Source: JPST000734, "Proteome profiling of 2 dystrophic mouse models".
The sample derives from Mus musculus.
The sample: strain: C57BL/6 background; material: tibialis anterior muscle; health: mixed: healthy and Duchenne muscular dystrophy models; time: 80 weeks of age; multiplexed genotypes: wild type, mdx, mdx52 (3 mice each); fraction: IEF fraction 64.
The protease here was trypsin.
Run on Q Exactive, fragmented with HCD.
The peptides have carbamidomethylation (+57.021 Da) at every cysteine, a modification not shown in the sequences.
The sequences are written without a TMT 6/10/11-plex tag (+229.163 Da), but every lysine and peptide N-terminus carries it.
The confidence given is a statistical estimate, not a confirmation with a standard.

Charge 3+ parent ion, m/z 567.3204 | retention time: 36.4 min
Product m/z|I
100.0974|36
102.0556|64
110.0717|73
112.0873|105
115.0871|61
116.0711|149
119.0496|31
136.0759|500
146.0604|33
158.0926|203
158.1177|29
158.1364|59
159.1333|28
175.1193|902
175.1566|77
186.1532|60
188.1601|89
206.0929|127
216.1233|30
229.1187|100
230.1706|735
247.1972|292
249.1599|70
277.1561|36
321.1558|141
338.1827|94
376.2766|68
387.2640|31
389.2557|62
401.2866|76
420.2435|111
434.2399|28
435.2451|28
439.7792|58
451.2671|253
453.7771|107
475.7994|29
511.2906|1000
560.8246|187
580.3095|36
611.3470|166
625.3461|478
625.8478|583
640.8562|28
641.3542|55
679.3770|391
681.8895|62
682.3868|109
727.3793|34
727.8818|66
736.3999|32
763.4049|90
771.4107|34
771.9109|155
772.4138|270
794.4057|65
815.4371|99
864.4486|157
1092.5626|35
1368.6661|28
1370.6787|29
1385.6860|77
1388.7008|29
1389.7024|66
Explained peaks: 175.1193 y1 +R, 338.1827 y2 +Y, 451.2671 y3 +L, 580.3095 y4 +E, 679.3770 y5 +V, 794.4057 y6 +D, 640.8562 y8++ +KE, 420.2435 b1 +W[Trp->Kynurenin], 389.2557 b2++ +K, 453.7771 b3++ +E, 511.2906 b4++ +D, 560.8246 b5++ +V, 625.3461 b6++ +E, 681.8895 b7++ +L, 158.0926 y1-NH3, 321.1558 y2-NH3, 434.2399 y3-NH3, 229.1187 internal VE, 249.1599 internal LY-CO, 277.1561 internal LY, 102.0556 Imm-E, 112.0873 Imm-R-NH3, 136.0759 Imm-Y, 230.1706 tag ion, 625.8478 b6++ 13C
Interpretation: W[Trp->Kynurenin]KEDVELYR [0.90]
Formula: C72[13C]8H124N16[15N]2O22; Calculated mass: 1698.9347 Da; Error: +2.8 ppm; Backbone bonds with an ion: 8 of 8; Protein's organism: Mus musculus; Neutral mass: 1698.939 Da